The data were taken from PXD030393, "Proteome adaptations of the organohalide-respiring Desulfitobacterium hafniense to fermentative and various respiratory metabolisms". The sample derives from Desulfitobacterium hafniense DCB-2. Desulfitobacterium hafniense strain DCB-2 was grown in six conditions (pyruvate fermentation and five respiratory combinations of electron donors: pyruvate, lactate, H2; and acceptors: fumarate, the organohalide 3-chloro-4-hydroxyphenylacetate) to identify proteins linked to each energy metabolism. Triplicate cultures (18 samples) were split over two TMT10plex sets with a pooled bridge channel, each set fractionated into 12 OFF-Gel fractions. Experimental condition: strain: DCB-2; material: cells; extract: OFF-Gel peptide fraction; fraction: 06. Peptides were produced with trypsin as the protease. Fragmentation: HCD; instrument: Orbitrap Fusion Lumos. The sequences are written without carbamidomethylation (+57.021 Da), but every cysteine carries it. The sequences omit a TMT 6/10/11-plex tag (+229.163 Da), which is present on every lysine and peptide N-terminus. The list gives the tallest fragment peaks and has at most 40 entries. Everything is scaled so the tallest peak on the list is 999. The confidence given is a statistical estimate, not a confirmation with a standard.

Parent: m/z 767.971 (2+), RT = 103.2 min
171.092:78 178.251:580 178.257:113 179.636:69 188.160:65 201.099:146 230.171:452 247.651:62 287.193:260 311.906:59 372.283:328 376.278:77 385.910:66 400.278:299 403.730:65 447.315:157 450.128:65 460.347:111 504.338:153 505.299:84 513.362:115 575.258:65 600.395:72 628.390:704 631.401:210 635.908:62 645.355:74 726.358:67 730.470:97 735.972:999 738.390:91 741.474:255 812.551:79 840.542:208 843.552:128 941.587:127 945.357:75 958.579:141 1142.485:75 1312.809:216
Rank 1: GIIDLVTM(ox)KA
Confidence in the match: 99%
Elemental formula: C63[13C]8H125N13[15N]2O19S; Share of listed intensity explained: 65%; Backbone bonds with an ion: 8 of 9; Precursor neutral mass: 1533.927 Da; Order not fixed by the main ion series: K9-A10
Identified fragments: y2 = 447.315; b1 = 287.193; b2 = 400.278; b3 = 513.362; b4 = 628.390; b5 = 741.474; b6 = 840.542; b7 = 941.587; y4-CH4SO = 631.401; y5-CH4SO = 730.470; y6-CH4SO = 843.552; y7-CH4SO = 958.579; a2 = 372.283; a4 = 600.395; a6 = 812.551; prec-CH4SO 2+ = 735.972; whole tag = 230.171